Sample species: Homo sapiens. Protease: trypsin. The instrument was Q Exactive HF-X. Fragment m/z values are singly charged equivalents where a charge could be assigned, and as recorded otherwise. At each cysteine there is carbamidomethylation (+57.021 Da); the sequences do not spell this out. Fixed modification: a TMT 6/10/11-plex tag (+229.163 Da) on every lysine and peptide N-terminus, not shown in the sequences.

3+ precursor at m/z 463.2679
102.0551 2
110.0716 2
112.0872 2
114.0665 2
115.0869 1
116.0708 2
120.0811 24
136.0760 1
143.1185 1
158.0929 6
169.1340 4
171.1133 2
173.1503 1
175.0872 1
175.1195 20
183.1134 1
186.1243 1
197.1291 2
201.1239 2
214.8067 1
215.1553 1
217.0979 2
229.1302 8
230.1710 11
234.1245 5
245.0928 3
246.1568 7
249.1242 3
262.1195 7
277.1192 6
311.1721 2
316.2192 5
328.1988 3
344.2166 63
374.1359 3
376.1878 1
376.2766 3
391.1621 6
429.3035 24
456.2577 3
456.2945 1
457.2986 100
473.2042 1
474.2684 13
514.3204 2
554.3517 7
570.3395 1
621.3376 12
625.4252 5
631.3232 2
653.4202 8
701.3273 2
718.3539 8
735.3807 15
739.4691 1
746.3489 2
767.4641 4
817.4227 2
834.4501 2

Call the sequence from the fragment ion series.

For the precursor at m/z 463.2679 in charge state 3+, the neutral mass is 1386.782 Da.

Reading from the C-terminal end, the y series starts at water plus a proton (19.018):
y1 175.1195: +156.1017 = R
y2 246.1568: +71.0373 = A
y4 474.2684: +228.1116 = possibly D + L/I, or E + V, or M + P (order not shown)
y5 621.3376: +147.0692 = F
y6 735.3807: +114.0431 = N
y7 834.4501: +99.0694 = V
MH+ - last y ion: 553.34 = a gap (residues unknown)

The b series goes from the N-terminus, and its starting value is a proton (1.007):
b1 344.2166: +343.2093 = N with the terminal +229.16
b2 457.2986: +113.0820 = L/I
b3 554.3517: +97.0531 = P
b4 653.4202: +99.0685 = V
b5 767.4641: +114.0439 = N

These steps get as far as NLPVNF(228.1116 Da)AR, leaving the gaps open. I and L are not distinguished.

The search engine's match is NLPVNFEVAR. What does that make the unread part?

- EV: calculated 228.111, observed 228.1116
The peptide's calculated mass is 1386.782 Da.

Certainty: confident, 99%
Peak identities:
102.0551  imm(E)
112.0872  imm(R-NH3)
120.0811  imm(F)
143.1185  int. VA-CO
158.0929  y(1)-NH3
169.1340  int. PV-CO
171.1133  int. VA
175.1195  y(1)
197.1291  int. PV
229.1302  y(2)-NH3
230.1710  whole tag
234.1245  int. NF-CO
246.1568  y(2)
249.1242  int. FE-CO
262.1195  int. NF
277.1192  int. FE
311.1721  y(5)(2+)
316.2192  a(1)
328.1988  y(3)-NH3
344.2166  b(1)
376.1878  int. FEV
391.1621  int. NFE
429.3035  a(2)
456.2577  y(4)-H2O
457.2986  b(2)
474.2684  y(4)
554.3517  b(3)
621.3376  y(5)
625.4252  a(4)
653.4202  b(4)
718.3539  y(6)-NH3
735.3807  y(6)
739.4691  a(5)
767.4641  b(5)
817.4227  y(7)-NH3
834.4501  y(7)